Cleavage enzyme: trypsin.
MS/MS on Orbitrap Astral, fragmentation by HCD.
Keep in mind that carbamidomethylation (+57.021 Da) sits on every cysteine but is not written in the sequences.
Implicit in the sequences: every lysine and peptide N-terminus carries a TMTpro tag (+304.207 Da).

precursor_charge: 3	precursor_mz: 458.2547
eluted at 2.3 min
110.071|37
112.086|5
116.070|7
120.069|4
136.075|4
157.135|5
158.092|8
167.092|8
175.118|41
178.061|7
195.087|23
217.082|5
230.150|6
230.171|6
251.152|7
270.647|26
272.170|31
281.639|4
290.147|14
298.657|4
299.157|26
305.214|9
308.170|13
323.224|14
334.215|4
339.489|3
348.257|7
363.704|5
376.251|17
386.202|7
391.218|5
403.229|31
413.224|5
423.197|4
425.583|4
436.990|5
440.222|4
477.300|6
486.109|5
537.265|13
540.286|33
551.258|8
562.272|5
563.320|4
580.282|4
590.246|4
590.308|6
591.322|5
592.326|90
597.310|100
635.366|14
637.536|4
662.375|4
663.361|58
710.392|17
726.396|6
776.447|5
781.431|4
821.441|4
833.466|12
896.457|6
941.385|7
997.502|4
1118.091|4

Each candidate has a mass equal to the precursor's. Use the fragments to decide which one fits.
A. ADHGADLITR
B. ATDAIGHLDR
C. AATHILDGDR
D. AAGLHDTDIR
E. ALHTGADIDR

B (ATDAIGHLDR).

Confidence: high
Interpreted peaks: 175.12 y1; 290.15 y2; 403.23 y3; 540.29 y4; 270.65 y4^2; 597.31 y5; 299.16 y5^2; 710.39 y6; 781.43 y7; 391.22 y7^2; 896.46 y8; 997.50 y9; 376.25 b1; 477.30 b2; 592.33 b3; 663.36 b4; 776.45 b5; 833.47 b6; 158.09 y1-17; 386.20 y3-17; 580.28 y5-17; 440.22 y8-17^2; 348.26 a1; 635.37 a4; 167.09 internal GH-28; 195.09 internal GH; 217.08 internal TD; 251.15 internal HL; 308.17 internal IGH; 423.20 internal GHLD; 110.07 imm H; 112.09 imm R-17; 305.21 intact tag